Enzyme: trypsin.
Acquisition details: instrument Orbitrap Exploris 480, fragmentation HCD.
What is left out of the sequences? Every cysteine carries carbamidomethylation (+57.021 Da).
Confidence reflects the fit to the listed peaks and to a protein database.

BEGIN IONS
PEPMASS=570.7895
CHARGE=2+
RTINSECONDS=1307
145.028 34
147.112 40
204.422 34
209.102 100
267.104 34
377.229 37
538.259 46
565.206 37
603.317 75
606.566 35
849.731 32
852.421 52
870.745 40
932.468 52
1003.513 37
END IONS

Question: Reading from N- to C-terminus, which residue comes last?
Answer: K, that is, lysine.

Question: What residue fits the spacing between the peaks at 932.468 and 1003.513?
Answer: The gap is 71.045, which matches alanine (A), residue mass 71.037.

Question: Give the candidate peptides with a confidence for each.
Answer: HASEIPEVMK (0.99)

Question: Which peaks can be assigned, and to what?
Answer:
- 147.112: y1
- 209.102: b2
- 538.259: b5
- 603.317: y5
- 932.468: y8
- 1003.513: y9

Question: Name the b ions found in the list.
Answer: b2 and b5.

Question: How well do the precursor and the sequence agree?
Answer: A theoretical m/z of 570.7895 puts the error at 0.0 ppm.